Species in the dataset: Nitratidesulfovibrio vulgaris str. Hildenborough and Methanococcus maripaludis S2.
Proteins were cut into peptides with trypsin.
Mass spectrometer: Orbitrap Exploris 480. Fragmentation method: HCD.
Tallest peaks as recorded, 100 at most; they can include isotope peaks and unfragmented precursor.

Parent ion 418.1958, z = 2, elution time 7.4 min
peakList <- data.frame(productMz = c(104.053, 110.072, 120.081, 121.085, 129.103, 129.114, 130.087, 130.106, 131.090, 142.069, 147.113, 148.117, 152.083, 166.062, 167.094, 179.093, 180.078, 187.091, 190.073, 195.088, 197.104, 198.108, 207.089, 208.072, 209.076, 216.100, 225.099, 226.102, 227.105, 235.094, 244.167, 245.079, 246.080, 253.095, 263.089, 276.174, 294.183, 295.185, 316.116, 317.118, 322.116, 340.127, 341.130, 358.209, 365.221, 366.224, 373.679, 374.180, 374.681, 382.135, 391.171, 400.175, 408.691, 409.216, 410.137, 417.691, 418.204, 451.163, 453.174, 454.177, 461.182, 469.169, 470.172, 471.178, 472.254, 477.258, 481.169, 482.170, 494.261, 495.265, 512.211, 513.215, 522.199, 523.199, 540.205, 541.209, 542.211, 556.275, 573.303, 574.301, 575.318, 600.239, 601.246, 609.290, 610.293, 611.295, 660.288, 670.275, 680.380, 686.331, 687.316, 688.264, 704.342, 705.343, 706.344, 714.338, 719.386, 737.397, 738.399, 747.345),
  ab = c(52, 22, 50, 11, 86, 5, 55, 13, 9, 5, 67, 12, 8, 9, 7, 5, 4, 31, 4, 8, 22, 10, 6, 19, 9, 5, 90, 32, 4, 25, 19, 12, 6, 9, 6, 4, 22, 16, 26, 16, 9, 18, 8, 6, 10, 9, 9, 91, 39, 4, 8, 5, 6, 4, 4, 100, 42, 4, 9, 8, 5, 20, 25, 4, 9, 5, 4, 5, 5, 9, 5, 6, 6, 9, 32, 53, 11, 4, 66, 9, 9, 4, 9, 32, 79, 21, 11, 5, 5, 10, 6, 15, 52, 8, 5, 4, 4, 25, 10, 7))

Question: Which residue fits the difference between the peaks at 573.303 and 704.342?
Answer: For a gap of 131.039, the match is methionine (M), with residue mass 131.040.

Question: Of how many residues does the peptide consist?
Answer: Its length is 7 residues.

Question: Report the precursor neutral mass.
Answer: 834.377 Da, from (m/z − 1.00728) × 2.

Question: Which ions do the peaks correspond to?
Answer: y1-H2O at 129.103; y1 at 147.113; y5 at 573.303; y1-NH3 at 130.087; M immonium at 104.053; y6 at 704.342; a2 at 235.094; y2 at 244.167; y1-H2O isotope at 130.106; b2-H2O at 245.079; y1 isotope at 148.117; y6-H2O at 686.331; y1-NH3 isotope at 131.090; y4 at 472.254; y6 isotope at 705.343; y6-NH3 at 687.316; b2 at 263.089; y3 at 358.209; y6 2nd isotope at 706.344; int(MTNN) at 461.182; y5-NH3 at 556.275

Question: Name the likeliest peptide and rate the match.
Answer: MMTNNPK
Estimated probability: 0.99
Probably mixed in: SHDEAFK [z=2] - b2 at 225.099; y2 at 294.183; b3 at 340.127; y3 at 365.221; b4 at 469.169; y4 at 494.261; b5 at 540.205; y5 at 609.290